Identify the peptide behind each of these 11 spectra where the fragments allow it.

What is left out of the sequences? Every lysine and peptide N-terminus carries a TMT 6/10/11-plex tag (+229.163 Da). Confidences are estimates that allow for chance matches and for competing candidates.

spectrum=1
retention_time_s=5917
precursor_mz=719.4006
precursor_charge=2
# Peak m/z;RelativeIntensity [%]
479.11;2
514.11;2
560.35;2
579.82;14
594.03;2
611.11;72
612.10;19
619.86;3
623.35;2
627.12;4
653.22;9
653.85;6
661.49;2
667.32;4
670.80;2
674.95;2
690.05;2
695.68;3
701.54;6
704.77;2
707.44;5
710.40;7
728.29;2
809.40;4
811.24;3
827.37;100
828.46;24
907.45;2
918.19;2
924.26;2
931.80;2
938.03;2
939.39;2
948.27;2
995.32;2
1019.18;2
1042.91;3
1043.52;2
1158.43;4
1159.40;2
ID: NAVITVPAYFN
Est. probability: 99%
Chemical formula: C65[13C]4H105N14[15N]O18
Precursor mass error: -0.0 ppm
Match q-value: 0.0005
Neutral mass: 1436.787 Da
Residues whose order the peaks leave open: N1-I4, P7-A8, F10-N11
Matched peaks: y5 = 611.11; y5 13C = 612.10; b4 = 627.12; b5 = 728.29; b6-18 = 809.40; y7 = 811.24; b6 = 827.37; b6 13C = 828.46; b8 = 995.32; b9 = 1158.43; b9 13C = 1159.40

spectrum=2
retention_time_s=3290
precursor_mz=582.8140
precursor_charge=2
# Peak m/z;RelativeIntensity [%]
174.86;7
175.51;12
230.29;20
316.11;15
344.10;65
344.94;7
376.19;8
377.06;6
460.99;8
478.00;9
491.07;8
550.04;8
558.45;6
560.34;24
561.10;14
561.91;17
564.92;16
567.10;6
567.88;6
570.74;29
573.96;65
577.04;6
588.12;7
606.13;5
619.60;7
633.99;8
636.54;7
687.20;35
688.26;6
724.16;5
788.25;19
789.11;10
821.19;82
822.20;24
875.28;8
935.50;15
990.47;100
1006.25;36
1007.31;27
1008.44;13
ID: NPFVTSDR
Est. probability: 99%
Chemical formula: C48[13C]4H82N13[15N]O16
Precursor mass error: -0.3 ppm
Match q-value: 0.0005
Neutral mass: 1163.613 Da
Residues whose order the peaks leave open: none
Matched peaks: y1 = 174.86; a1 = 316.11; b1 = 344.10; y4-17 = 460.99; y4 = 478.00; precursor-18^2 = 573.96; y5 = 577.04; b3 = 588.12; b4 = 687.20; b4 13C = 688.26; y6 = 724.16; b5 = 788.25; b5 13C = 789.11; y7 = 821.19; y7 13C = 822.20; b6 = 875.28; b7 = 990.47

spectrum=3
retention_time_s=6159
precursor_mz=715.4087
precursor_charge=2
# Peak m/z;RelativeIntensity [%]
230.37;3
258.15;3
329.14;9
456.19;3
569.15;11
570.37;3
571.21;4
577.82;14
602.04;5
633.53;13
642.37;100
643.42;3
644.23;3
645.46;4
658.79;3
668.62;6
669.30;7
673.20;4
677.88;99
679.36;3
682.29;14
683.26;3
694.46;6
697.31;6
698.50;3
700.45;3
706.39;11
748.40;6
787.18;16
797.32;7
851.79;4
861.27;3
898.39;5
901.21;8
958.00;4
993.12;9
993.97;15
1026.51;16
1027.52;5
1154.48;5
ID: LLLLDTQQEAG
Est. probability: 99%
Chemical formula: C60[13C]4H109N14[15N]O21
Precursor mass error: +0.1 ppm
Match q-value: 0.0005
Organism: Homo sapiens
Neutral mass: 1428.803 Da
Residues whose order the peaks leave open: L1-L2, E9-G11
Matched peaks: b2 = 456.19; b3 = 569.15; b4 = 682.29; b4 13C = 683.26; precursor-18^2 = 706.39; b5 = 797.32; y8 = 861.27; b6 = 898.39; b7 = 1026.51; b7 13C = 1027.52; b8 = 1154.48

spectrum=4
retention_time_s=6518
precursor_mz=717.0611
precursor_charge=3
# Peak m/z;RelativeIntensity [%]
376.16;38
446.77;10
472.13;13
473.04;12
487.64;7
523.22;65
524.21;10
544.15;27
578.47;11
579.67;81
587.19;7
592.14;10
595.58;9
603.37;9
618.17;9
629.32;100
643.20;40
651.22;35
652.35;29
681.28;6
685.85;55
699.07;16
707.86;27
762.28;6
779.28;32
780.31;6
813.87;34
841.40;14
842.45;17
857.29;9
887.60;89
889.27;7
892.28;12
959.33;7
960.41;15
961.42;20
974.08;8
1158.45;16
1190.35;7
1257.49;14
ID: EFNE(-18.01)DGALAVLQQFK
Est. probability: 30%
Alternative assignments: EFNED(-18.01)GALAVLQQFK 30%; E(-18.01)FNEDGALAVLQQFK 25%
Localization is not certain.
Organism: Homo sapiens
Neutral mass: 2148.161 Da
Matched peaks under the best match: y1 = 376.16; y5^2 = 446.77; b7^2 = 487.64; y2 = 523.22; y2 13C = 524.21; b8^2 = 544.15; b9^2 = 579.67; a3 = 592.14; b10^2 = 629.32; y3 = 651.22; b11^2 = 685.85; y4-17 = 762.28; y4 = 779.28; y4 13C = 780.31; b13^2 = 813.87; b14^2 = 887.60; y5 = 892.28; b9 = 1158.45; b10 = 1257.49

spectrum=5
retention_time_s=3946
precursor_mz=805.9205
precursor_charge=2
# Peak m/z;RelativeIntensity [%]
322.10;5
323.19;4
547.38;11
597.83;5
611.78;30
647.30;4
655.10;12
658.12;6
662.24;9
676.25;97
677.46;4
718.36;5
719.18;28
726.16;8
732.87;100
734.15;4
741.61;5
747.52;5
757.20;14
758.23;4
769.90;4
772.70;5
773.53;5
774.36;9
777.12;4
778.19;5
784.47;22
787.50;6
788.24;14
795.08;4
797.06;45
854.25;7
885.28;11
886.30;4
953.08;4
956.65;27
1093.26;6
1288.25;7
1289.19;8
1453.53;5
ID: NSNLVGAAHEELQ
Est. probability: 99%
Chemical formula: C65[13C]4H112N19[15N]O24
Precursor mass error: +0.1 ppm
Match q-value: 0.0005
Organism: Homo sapiens
Neutral mass: 1609.826 Da
Residues whose order the peaks leave open: N1-L4, G6-A7
Matched peaks: b9^2 = 547.38; b10^2 = 611.78; y5 = 655.10; b4 = 658.12; b11^2 = 676.25; y6 = 726.16; b12^2 = 732.87; b5 = 757.20; b5 13C = 758.23; y8 = 854.25; b7 = 885.28; b7 13C = 886.30; b9 = 1093.26

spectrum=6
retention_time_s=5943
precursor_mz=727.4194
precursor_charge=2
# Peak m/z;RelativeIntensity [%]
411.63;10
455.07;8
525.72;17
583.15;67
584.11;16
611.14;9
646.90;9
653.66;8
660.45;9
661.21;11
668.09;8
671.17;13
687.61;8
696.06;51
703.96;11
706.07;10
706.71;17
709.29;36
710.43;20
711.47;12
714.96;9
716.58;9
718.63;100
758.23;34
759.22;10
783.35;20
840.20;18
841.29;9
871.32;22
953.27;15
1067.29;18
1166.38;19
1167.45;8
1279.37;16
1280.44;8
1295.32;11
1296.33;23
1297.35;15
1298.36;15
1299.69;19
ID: D(-18.01)AGQISGLNVLR
Est. probability: 85%
Chemical formula: C60[13C]4H109N18[15N]O19
Precursor mass error: -0.6 ppm
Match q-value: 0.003
Organism: Homo sapiens
Neutral mass: 1452.824 Da
Residues whose order the peaks leave open: D1-G3
Matched peaks: b3 = 455.07; b4 = 583.15; b4 13C = 584.11; a5 = 668.09; y6 = 671.17; b5 = 696.06; y7 = 758.23; y7 13C = 759.22; b7 = 840.20; b7 13C = 841.29; y8 = 871.32; b8 = 953.27; b9 = 1067.29; b10 = 1166.38; b10 13C = 1167.45; b11 = 1279.37; b11 13C = 1280.44

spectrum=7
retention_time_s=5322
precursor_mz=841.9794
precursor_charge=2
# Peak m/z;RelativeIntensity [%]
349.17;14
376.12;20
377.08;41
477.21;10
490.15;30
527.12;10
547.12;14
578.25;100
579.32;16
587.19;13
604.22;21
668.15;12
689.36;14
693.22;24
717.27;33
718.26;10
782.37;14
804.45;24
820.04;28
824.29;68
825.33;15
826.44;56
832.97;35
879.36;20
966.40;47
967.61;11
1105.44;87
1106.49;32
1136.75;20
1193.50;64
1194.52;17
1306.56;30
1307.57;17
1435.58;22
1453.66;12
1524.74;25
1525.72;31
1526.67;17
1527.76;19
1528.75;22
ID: FIGGLSWDTTK
Est. probability: 99%
Chemical formula: C73[13C]8H125N15[15N]2O21
Precursor mass error: -0.2 ppm
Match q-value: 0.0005
Organism: Homo sapiens
Neutral mass: 1681.944 Da
Residues whose order the peaks leave open: none
Matched peaks: a1 = 349.17; y1 = 376.12; b1 = 377.08; y2 = 477.21; b2 = 490.15; b3 = 547.12; y3 = 578.25; y3 13C = 579.32; b4-17 = 587.19; b4 = 604.22; a5 = 689.36; y4 = 693.22; b5 = 717.27; b5 13C = 718.26; b6 = 804.45; precursor-18^2 = 832.97; y5 = 879.36; y6 = 966.40; b8 = 1105.44; b8 13C = 1106.49; y9 = 1193.50; y9 13C = 1194.52; y10 = 1306.56; b10 = 1307.57

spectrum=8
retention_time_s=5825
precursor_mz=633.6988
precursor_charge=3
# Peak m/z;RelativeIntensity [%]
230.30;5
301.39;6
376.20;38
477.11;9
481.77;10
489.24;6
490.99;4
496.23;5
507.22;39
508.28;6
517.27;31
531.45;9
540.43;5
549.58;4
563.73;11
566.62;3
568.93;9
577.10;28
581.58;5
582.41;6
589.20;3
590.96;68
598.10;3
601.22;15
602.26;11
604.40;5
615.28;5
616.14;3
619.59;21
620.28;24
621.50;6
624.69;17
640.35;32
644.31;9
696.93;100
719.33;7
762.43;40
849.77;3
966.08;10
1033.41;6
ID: YSPSQIGAFVLMK
Est. probability: 99%
Chemical formula: C83[13C]8H145N17[15N]2O22S
Precursor mass error: +0.2 ppm
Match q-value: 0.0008
Organism: Homo sapiens
Neutral mass: 1898.075 Da
Residues whose order the peaks leave open: Y1-P3, S4-G7
Matched peaks: y1 = 376.20; b7^2 = 481.77; y2 = 507.22; b8^2 = 517.27; b3 = 577.10; b9^2 = 590.96; y3 = 620.28; b10^2 = 640.35; b11^2 = 696.93; y4 = 719.33; b12^2 = 762.43; b8 = 1033.41

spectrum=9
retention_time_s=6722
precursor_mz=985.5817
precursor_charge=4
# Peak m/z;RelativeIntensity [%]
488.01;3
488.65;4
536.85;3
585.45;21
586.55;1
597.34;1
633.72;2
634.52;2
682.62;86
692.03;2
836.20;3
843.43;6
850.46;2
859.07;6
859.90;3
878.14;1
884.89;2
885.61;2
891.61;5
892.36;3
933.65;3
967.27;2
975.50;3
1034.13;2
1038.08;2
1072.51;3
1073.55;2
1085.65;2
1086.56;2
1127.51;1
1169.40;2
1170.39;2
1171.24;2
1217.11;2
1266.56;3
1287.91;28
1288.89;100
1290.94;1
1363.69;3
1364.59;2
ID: AVLPPTLPQPASHFPPPPPPPPLPPPPPPLAPVLLR isolated at M+1
Est. probability: 90%
Chemical formula: C191[13C]4H302N43[15N]O42
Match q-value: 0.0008
Organism: Homo sapiens
Neutral mass: 3938.298 Da (M+1 peak)
Residues whose order the peaks leave open: A1-F14, P15-L23, P28-R36
Matched peaks: y10^2 = 536.85; y11^2 = 585.45; y13^2 = 682.62; b14^2 = 843.43; y9 = 975.50; y10 = 1072.51; y10 13C = 1073.55; y12 = 1266.56; b23^2 = 1287.91; y13 = 1363.69; y13 13C = 1364.59

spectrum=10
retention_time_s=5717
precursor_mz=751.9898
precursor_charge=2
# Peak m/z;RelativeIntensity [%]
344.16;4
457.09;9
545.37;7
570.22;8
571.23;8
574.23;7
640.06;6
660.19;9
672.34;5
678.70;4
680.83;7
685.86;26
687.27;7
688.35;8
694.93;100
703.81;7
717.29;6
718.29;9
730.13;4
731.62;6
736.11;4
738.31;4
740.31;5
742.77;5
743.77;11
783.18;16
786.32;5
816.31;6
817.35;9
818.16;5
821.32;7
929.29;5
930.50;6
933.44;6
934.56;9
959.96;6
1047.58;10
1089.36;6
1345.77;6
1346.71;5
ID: NILFVITKP
Est. probability: 99%
Chemical formula: C67[13C]8H125N13[15N]2O16
Precursor mass error: +0.8 ppm
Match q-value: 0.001
Neutral mass: 1501.965 Da
Residues whose order the peaks leave open: N1-I2, T7-K8
Matched peaks: b2 = 457.09; b3 = 570.22; y3 = 574.23; y4 = 687.27; b8^2 = 694.93; b4 = 717.29; precursor-18^2 = 742.77; precursor-17^2 = 743.77; y5 = 786.32; b5 = 816.31; y6 = 933.44

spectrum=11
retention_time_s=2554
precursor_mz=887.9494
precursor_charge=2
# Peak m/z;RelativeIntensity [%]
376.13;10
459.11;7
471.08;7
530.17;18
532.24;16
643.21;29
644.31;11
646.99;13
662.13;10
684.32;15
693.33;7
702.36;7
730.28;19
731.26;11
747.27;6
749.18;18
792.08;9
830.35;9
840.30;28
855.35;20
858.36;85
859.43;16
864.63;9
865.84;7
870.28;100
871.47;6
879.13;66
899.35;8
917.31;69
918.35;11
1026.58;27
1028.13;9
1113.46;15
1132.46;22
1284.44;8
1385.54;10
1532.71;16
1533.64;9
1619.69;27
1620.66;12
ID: QTAISQPASGNTFSH
Est. probability: 99%
Chemical formula: C73[13C]4H120N21[15N]O26
Precursor mass error: -0.3 ppm
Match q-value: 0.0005
Organism: Homo sapiens
Neutral mass: 1773.884 Da
Residues whose order the peaks leave open: Q1-T2, P7-A8, G10-N11
Matched peaks: b2 = 459.11; b3 = 530.17; b4 = 643.21; b4 13C = 644.31; y6 = 662.13; a5 = 702.36; b5 = 730.28; b5 13C = 731.26; y7 = 749.18; a6 = 830.35; b6-18 = 840.30; b6 = 858.36; b6 13C = 859.43; precursor-18^2 = 879.13; y9-18 = 899.35; y9 = 917.31; y9 13C = 918.35; b8 = 1026.58; b9 = 1113.46; y11 = 1132.46; b11 = 1284.44; b12 = 1385.54; b13 = 1532.71; b13 13C = 1533.64; b14 = 1619.69; b14 13C = 1620.66

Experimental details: This one is from Homo sapiens. The study asks why CRKL amplification drives acral melanoma and identifies CRKL interaction partners by immunoprecipitation mass spectrometry. A melanoma cell line overexpressing V5-tagged CRKL was compared with one overexpressing untagged CRKL, with anti-V5 pull-downs in replicates combined into one TMT11-plex set. The sample: strain: WM3918; material: melanoma cells; genotype: CRKL overexpression; extract: anti-V5 immunoprecipitation; multiplexed groups: V5-tagged CRKL bait (6 replicates) and untagged CRKL control (5 replicates). The digestion used trypsin. Peptides were fragmented with CID and the spectra were recorded on Orbitrap Fusion Lumos. Fragment m/z values are accurate only to about 0.5.